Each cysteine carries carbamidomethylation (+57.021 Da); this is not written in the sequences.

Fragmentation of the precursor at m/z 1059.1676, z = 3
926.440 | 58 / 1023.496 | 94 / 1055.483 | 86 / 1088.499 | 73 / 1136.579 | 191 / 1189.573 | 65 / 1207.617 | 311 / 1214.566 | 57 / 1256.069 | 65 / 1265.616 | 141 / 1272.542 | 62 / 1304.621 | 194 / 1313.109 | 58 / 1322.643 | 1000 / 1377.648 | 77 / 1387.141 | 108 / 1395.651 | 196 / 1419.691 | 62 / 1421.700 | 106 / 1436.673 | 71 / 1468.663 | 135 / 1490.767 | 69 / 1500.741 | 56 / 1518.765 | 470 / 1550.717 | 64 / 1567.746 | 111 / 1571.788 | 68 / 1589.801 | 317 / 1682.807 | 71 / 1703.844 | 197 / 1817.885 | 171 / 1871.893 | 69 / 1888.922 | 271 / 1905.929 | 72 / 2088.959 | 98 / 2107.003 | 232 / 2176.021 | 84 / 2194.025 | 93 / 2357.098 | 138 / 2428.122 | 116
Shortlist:
1. GPIENLFDHLADPVANNAW(diox)SYATNFVPGN [very likely, 90%]
Modified residues: dioxidation on W19 | Precursor error: +4.0 ppm | Explained intensity: 81% | Bond coverage: 15 of 28 | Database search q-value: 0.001 | Precursor neutral mass: 3174.481 Da | Residues the ladder does not order: G1-H9, T23-F25, V26-N29
Labelled peaks: 1322.64 [b(12)+], 1518.77 [b(14)+], 1589.80 [b(15)+], 1207.62 [b(11)+], 1888.92 [b(18)+], 2107.00 [b(19)+], 1703.84 [b(16)+], 1395.65 [b(25)++], 1304.62 [b(12)-H2O+], 1136.58 [b(10)+], 1817.89 [b(17)+], 2357.10 [b(21)+], 2428.12 [b(22)+], 1387.14 [b(25)-NH3++], 1023.50 [b(9)+], 2194.03 [b(20)+], 2176.02 [b(20)-H2O+], 1088.50 [b(20)-H2O++], 1436.67 [b(26)-NH3++], 1871.89 [b(18)-NH3+], 1490.77 [a(14)+], 1571.79 [b(15)-H2O+], 1550.72 [y(28)-H2O++], 1419.69 [b(13)+], 1313.11 [b(24)-H2O++], 1214.57 [b(22)++], 1500.74 [b(14)-H2O+]

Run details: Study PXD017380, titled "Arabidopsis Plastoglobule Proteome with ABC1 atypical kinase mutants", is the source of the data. The sample derives from Arabidopsis thaliana. Sample details: strain: Col-0; time: 2.5 weeks growth; medium: soil, 16 hour photoperiod. enzyme=trypsin. These spectra were measured on Q Exactive.